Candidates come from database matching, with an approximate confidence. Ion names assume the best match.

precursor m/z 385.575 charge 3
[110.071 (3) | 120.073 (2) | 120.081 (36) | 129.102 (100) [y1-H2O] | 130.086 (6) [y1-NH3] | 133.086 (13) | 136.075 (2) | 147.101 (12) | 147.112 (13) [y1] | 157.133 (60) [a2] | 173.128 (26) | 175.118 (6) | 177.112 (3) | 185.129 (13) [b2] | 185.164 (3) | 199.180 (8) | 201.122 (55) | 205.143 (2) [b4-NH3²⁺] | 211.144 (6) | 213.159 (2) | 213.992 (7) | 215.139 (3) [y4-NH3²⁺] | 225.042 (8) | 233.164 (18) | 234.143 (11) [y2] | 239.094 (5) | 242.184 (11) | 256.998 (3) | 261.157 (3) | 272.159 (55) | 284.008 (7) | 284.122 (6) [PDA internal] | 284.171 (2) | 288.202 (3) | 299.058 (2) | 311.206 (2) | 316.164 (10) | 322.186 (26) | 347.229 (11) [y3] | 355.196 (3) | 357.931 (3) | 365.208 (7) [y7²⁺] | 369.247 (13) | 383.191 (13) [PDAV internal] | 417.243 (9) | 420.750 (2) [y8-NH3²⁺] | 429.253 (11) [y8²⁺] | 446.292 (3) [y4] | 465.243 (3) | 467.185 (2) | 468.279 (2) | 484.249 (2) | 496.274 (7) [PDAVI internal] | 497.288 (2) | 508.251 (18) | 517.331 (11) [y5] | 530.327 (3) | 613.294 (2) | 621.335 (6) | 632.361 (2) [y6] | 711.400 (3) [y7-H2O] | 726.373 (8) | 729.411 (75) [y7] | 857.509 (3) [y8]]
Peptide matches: {"AIIKPDAVISK": "99%"}
Modifications: none
Elemental formula: C53H95N13O15
Calculated monoisotopic mass: 1153.7071 Da
Intensity explained: 46%
Bonds covered: 9 of 10
Protein match: Thioredoxin domain-containing protein 3 (NME8, Q8N427)
Protein's organism: Homo sapiens
Observed mass: 1153.703 Da

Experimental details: The sample analysed here came from Homo sapiens. Acquired with HCD fragmentation.